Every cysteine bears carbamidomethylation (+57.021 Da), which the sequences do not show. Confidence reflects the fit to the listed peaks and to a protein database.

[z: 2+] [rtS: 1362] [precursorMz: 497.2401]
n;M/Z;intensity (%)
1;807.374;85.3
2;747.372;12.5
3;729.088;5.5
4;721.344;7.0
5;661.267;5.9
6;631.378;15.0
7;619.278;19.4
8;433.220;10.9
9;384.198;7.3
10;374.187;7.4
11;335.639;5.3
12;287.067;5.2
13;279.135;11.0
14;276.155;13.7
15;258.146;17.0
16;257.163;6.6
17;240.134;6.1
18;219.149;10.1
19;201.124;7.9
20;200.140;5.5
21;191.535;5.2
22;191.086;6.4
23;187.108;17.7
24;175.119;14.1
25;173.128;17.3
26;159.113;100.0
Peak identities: {"y2": 276.155, "y7": 807.374, "b2": 187.108, "y2-H2O": 258.146, "a2": 159.113}
ID: SVSSEDLEK
Confidence in the match: fairly confident, 85%
Mods: none; Elemental formula: C40H68N10O19; Organism: Aquifex aeolicus

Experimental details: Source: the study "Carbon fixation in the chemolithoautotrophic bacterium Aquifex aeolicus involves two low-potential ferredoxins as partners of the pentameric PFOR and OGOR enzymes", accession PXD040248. Organism(s): Aquifex aeolicus. Experimental condition: strain: VF5; material: cells; medium: SME mineral medium with thiosulfate under H2/CO2; time: late exponential phase; extract: total protein extract (5% SDS), S-Trap digestion. Proteins were proteolysed with trypsin. MS2 spectra: HCD, acquired on Q Exactive.